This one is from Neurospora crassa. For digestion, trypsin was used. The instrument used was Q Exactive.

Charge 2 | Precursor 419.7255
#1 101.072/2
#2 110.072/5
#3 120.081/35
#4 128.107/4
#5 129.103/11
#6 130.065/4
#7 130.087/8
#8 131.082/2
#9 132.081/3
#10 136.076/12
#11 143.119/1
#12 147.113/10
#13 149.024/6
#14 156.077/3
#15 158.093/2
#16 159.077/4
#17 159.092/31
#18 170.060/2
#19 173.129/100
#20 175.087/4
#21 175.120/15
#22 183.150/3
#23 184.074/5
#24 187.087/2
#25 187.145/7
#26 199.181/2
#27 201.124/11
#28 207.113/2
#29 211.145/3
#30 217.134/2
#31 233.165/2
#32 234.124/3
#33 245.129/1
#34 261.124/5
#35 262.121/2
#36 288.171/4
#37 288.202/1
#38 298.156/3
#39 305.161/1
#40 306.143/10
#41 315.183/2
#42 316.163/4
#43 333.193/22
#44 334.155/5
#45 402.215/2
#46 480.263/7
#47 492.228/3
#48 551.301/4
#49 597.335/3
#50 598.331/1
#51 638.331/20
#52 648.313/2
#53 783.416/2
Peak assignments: a2 173.129, imm(F) 120.081, imm(W) 159.092, y2 333.193, y5 638.331, y1-H2O 129.103, b2 201.124, y1 147.113, internal SAF 306.143, y1-NH3 130.087, y3 480.263, internal FW 334.155, y4 551.301, internal SA 159.077, y2-NH3 316.163, internal SAFW 492.228, internal SA-CO 131.082, y2-H2O 315.183
Matches: {"SLSAFWK": "99%"}
Modifications: none
Formula: C41H59N9O10
Calculated mass: 837.4385 Da
Explained intensity: 71%
Cleavages seen: 5 of 6
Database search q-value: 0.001
From protein: Calcium-transporting ATPase (nca-2, Q1K6I5)
Protein positions: 217-223
Protein's organism: Neurospora crassa
Order not fixed by the main ion series: S1-L2